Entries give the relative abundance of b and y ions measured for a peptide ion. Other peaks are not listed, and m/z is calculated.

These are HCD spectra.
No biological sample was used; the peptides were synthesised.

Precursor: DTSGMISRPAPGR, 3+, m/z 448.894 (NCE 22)
m/z=175.119, y=3, id=y1
m/z=217.082, y=113, id=b2
m/z=249.145, y=3, id=y5++
m/z=304.114, y=2, id=b3
m/z=327.196, y=9, id=y6++
m/z=329.193, y=9, id=y3
m/z=361.135, y=5, id=b4
m/z=370.712, y=57, id=y7++
m/z=424.700, y=3, id=b8++
m/z=427.254, y=119, id=y8++
m/z=492.176, y=5, id=b5
m/z=492.774, y=63, id=y9++
m/z=497.283, y=32, id=y5
m/z=521.285, y=292, id=y10++
m/z=564.801, y=1000, id=y11++
m/z=605.260, y=1, id=b6
m/z=615.325, y=8, id=y12++

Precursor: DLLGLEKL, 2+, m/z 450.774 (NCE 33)
m/z=132.102, y=72, id=y1
m/z=229.118, y=1000, id=b2
m/z=251.665, y=7, id=y4++
m/z=260.197, y=726, id=y2
m/z=280.176, y=81, id=y5++
m/z=336.718, y=68, id=y6++
m/z=342.202, y=58, id=b3
m/z=389.239, y=254, id=y3
m/z=399.224, y=75, id=b4
m/z=502.324, y=111, id=y4
m/z=512.308, y=13, id=b5
m/z=559.345, y=893, id=y5
m/z=641.350, y=5, id=b6
m/z=672.429, y=531, id=y6

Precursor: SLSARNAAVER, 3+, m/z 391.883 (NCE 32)
m/z=175.119, y=171, id=y1
m/z=201.123, y=65, id=b2
m/z=273.156, y=3, id=y5++
m/z=304.162, y=29, id=y2
m/z=315.172, y=25, id=b6++
m/z=386.209, y=9, id=b8++
m/z=403.230, y=55, id=y3
m/z=408.228, y=14, id=y7++
m/z=435.743, y=2, id=b9++
m/z=443.746, y=67, id=y8++
m/z=474.267, y=62, id=y4
m/z=487.262, y=1000, id=y9++
m/z=500.265, y=22, id=b10++
m/z=515.294, y=2, id=b5
m/z=543.804, y=54, id=y10++
m/z=545.304, y=40, id=y5
m/z=629.337, y=6, id=b6
m/z=659.347, y=72, id=y6
m/z=700.374, y=5, id=b7
m/z=771.411, y=31, id=b8
m/z=870.479, y=2, id=b9

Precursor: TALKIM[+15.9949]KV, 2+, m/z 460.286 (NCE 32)
m/z=118.086, y=88, id=y1
m/z=173.092, y=1000, id=b2
m/z=246.181, y=291, id=y2
m/z=286.176, y=76, id=b3
m/z=317.701, y=98, id=y5++
m/z=374.243, y=320, id=y6++
m/z=393.217, y=248, id=y3
m/z=401.746, y=54, id=b7++
m/z=409.762, y=251, id=y7++
m/z=414.271, y=58, id=b4
m/z=506.301, y=399, id=y4
m/z=527.355, y=165, id=b5
m/z=634.396, y=482, id=y5
m/z=674.391, y=107, id=b6
m/z=747.480, y=552, id=y6
m/z=802.486, y=35, id=b7
m/z=818.517, y=96, id=y7

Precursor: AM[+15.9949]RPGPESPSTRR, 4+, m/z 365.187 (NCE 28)
m/z=175.119, y=123, id=y1
m/z=265.131, y=126, id=b5++
m/z=308.680, y=299, id=y5++
m/z=310.498, y=278, id=y8+++
m/z=352.196, y=763, id=y6++
m/z=361.856, y=183, id=y10+++
m/z=375.181, y=111, id=b3
m/z=413.890, y=647, id=y11+++
m/z=416.717, y=453, id=y7++
m/z=462.902, y=1000, id=y12+++
m/z=465.244, y=570, id=y8++
m/z=493.754, y=341, id=y9++
m/z=529.255, y=212, id=b5
m/z=542.281, y=225, id=y10++